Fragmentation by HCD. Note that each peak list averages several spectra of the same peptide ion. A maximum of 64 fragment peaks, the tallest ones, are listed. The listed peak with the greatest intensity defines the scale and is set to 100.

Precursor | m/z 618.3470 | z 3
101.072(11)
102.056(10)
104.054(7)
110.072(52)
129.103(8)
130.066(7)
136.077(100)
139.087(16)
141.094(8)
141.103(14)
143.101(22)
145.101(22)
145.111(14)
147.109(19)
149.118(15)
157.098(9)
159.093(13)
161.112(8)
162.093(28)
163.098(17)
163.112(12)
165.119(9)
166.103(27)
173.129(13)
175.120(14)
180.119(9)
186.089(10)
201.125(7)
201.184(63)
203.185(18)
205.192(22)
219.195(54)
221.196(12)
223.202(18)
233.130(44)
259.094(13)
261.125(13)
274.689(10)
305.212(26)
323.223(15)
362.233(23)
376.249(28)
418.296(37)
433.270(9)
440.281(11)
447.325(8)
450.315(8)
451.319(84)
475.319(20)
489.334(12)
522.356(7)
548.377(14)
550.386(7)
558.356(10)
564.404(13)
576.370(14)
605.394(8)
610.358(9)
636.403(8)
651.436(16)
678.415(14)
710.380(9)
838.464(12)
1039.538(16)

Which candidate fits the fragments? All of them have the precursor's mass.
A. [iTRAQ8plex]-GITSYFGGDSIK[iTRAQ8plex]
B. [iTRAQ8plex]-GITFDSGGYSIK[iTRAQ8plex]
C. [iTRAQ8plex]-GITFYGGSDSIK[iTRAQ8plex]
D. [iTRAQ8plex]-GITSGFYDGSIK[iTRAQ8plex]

(B)
Matched b and y ions by option: 6 for A, 8 for B, 6 for C and 6 for D.

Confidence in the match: almost certain
Ion assignments:
ion	m/z
immonium Y	136.077
intact tag	305.212
b1	362.233
a2	447.325
y1	451.319
b2	475.319
a3	548.377
b3-H2O	558.356
y2	564.404
b3	576.370
y3	651.436
b5	838.464
b8	1039.538